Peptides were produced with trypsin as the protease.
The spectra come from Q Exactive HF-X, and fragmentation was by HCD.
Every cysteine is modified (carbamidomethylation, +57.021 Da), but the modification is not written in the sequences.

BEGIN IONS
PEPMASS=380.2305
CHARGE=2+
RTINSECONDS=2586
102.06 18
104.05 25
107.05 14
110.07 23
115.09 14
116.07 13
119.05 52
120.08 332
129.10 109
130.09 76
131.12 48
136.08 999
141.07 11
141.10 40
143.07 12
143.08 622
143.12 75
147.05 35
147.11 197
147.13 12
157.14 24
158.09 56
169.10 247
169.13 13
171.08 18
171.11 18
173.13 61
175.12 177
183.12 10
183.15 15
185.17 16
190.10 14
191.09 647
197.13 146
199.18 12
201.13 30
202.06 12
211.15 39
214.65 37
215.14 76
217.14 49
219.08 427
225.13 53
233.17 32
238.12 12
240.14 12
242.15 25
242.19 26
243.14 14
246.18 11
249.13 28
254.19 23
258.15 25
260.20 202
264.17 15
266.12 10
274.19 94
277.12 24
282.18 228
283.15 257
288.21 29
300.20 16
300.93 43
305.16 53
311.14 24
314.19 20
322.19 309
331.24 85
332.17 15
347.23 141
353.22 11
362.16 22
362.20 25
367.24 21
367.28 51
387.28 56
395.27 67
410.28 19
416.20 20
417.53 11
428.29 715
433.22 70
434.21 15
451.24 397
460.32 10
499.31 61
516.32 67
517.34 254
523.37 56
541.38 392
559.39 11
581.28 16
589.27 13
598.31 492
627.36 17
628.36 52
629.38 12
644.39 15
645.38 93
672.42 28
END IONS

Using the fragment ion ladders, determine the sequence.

Precursor (2+) at m/z 380.2305: neutral mass 758.446 Da.

The y series is read from the C-terminus and starts from water plus a proton (19.018):
y1 147.11: +128.09 = K
y2 260.20: +113.09 = L/I
y3 331.24: +71.04 = A
y4 428.29: +97.05 = P
y5 541.38: +113.09 = L/I
y6 672.42: +131.04 = M
Subtracting the last y ion from MH+: 87.03 = S

b series, N-terminal end first, starting from the mass of a proton (1.007):
b2 219.08: +218.07 = a gap consistent with A + M(+15.99), or M + S
b3 332.17: +113.09 = L/I

The matching sequence is SMIPAIK, which has a calculated mass of 758.436 Da. The mass differences alone cannot distinguish L from I.

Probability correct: 0.99
What each peak is: 147.11: y1 +K | 260.20: y2 +I | 331.24: y3 +A | 428.29: y4 +P | 214.65: y4 2+ | 541.38: y5 +I | 672.42: y6 +M | 219.08: b2 +SM | 332.17: b3 +I | 129.10: y1-H2O | 130.09: y1-NH3 | 242.19: y2-H2O | 410.28: y4-H2O | 191.09: a2 | 282.18: int(IPA) | 395.27: int(IPAI) | 104.05: immonium M